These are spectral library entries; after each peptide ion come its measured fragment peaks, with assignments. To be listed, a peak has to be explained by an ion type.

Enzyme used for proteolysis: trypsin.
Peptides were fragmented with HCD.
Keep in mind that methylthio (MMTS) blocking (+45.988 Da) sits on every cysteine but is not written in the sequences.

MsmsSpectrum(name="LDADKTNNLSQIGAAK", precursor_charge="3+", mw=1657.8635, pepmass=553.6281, peaks=[
    (129.1019, 64, "y1-H2O"),
    (130.0859, 9, "y1-NH3"),
    (147.1124, 24, "y1"),
    (159.0760, 5, "int(DA-CO)"),
    (187.0709, 6, "int(DA)"),
    (200.1387, 7, "y2-H2O"),
    (201.1228, 48, "a2"),
    (216.0972, 13, "int(TN)"),
    (218.1494, 30, "y2"),
    (229.1176, 56, "b2"),
    (242.1492, 4, "int(QI)"),
    (244.1285, 13, "int(DK)"),
    (289.1860, 12, "y3"),
    (300.1540, 4, "b3"),
    (302.0984, 4, "int(DAD)"),
    (315.1652, 5, "int(ADK)"),
    (329.1800, 4, "y4-NH3"),
    (346.2077, 52, "y4"),
    (415.1814, 4, "b4"),
    (428.1951, 7, "b8-NH3^2+"),
    (430.1925, 5, "int(DADK)"),
    (436.7082, 10, "b8^2+"),
    (459.2917, 35, "y5"),
    (570.3257, 13, "y6-NH3"),
    (587.3508, 21, "y6"),
    (622.8497, 14, "y12^2+"),
    (657.3573, 4, "y7-NH3"),
    (671.8546, 5, "y13-NH3^2+"),
    (674.3818, 100, "y7"),
    (680.3635, 13, "y13^2+"),
    (706.8769, 5, "y14-H2O^2+"),
    (707.3687, 13, "y14-NH3^2+"),
    (715.8820, 40, "y14^2+"),
    (740.3580, 6, "b7-H2O"),
    (758.3674, 9, "b7"),
    (764.3911, 9, "y15-H2O^2+"),
    (764.8852, 22, "y15-NH3^2+"),
    (773.3959, 55, "y15^2+"),
    (787.4654, 19, "y8"),
    (844.4166, 6, "a8"),
    (854.3979, 5, "b8-H2O"),
    (855.3848, 11, "b8-NH3"),
    (872.4092, 40, "b8"),
    (901.5137, 9, "y9"),
    (1015.5493, 17, "y10"),
    (1099.5807, 5, "y11-NH3"),
    (1116.5991, 26, "y11")
])
Confidence: 0.99

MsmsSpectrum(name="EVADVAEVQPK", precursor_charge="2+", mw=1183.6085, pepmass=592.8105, peaks=[
    (129.1019, 7, "y1-H2O"),
    (130.0862, 1, "y1-NH3"),
    (143.1174, 2, "int(VA-CO)"),
    (147.1125, 4, "y1"),
    (159.0762, 3, "int(AD-CO)"),
    (171.1125, 3, "int(VA)"),
    (187.0710, 13, "int(AD)"),
    (187.1071, 8, "int(DV-CO)"),
    (201.0880, 6, "int(AE)"),
    (201.1229, 100, "a2"),
    (211.1072, 17, "b2-H2O"),
    (215.1019, 3, "int(DV)"),
    (226.1193, 1, "int(QP)"),
    (226.1544, 4, "y2-H2O"),
    (228.1338, 4, "int(VQ)"),
    (229.1177, 32, "b2"),
    (244.1650, 42, "y2"),
    (282.1441, 14, "b3-H2O"),
    (286.1391, 11, "int(VAD)"),
    (300.1547, 12, "b3"),
    (339.1655, 2, "int(EVQ-H2O)"),
    (354.2126, 9, "y3-H2O"),
    (355.1960, 12, "y3-NH3"),
    (357.1762, 7, "int(EVQ)"),
    (372.2234, 11, "y3"),
    (385.7224, 1, "y7^2+"),
    (397.1707, 30, "b4-H2O"),
    (399.2233, 2, "int(VAEV)"),
    (415.1813, 18, "b4"),
    (428.2133, 5, "int(AEVQ)"),
    (471.2915, 14, "y4"),
    (496.2390, 7, "b5-H2O"),
    (514.2493, 6, "b5"),
    (557.2936, 2, "a6"),
    (567.2758, 4, "b6-H2O"),
    (582.3260, 2, "y5-H2O"),
    (585.2865, 9, "b6"),
    (600.3339, 19, "y5"),
    (653.3620, 1, "y6-H2O"),
    (654.3449, 2, "y6-NH3"),
    (671.3708, 64, "y6"),
    (696.3199, 2, "b7-H2O"),
    (714.3355, 2, "b7"),
    (770.4392, 23, "y7"),
    (885.4658, 27, "y8"),
    (938.4933, 1, "y9-H2O"),
    (939.4796, 1, "y9-NH3"),
    (956.5027, 55, "y9")
])
Confidence: 0.99